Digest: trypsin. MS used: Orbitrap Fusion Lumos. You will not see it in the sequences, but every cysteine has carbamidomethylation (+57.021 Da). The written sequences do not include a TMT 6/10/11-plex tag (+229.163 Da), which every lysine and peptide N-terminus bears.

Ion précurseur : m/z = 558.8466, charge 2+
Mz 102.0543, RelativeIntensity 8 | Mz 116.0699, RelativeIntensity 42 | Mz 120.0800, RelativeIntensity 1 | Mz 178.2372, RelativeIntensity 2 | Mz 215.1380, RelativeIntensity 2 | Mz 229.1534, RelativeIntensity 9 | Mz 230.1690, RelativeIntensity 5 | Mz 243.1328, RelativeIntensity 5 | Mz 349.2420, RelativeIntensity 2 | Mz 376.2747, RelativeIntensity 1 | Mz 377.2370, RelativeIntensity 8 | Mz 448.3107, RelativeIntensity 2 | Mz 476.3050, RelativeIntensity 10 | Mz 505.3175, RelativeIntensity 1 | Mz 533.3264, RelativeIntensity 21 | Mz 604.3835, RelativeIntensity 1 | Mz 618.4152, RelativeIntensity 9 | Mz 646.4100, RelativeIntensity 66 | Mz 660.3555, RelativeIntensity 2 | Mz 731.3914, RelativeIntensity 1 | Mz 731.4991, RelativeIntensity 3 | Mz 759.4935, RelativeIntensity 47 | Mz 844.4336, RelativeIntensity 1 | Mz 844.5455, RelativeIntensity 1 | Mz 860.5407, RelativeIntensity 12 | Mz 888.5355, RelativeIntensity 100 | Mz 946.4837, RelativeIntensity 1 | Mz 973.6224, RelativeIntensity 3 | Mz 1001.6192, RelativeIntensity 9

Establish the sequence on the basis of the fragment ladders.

With m/z 558.8466 and charge 2+, the precursor has a neutral mass of 1115.679 Da.

b ions, from the N-terminus, starting at a proton (1.007):
b1 377.2370: +376.2297 = F with the terminal +229.16
b2 476.3050: +99.0680 = V
b3 533.3264: +57.0214 = G
b4 646.4100: +113.0836 = L/I
b5 759.4935: +113.0835 = L/I
b6 888.5355: +129.0420 = E
b7 1001.6192: +113.0837 = L/I
From the final b ion to the full peptide (MH+, water subtracted): 97.06 = P

Peptide matched to the spectrum: FVGLLELP, computed mass 1115.679 Da. Caveat: nothing in these steps tells L from I.

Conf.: 99%
Matched peaks: 102.0543 [imm(E)], 116.0699 [y1], 120.0800 [imm(F)], 215.1380 [LE-28 internal], 229.1534 [y2], 230.1690 [intact tag], 243.1328 [LE internal], 349.2420 [a1], 377.2370 [b1], 448.3107 [a2], 476.3050 [b2], 533.3264 [b3], 618.4152 [a4], 646.4100 [b4], 731.4991 [a5], 759.4935 [b5], 860.5407 [a6], 888.5355 [b6], 973.6224 [a7], 1001.6192 [b7]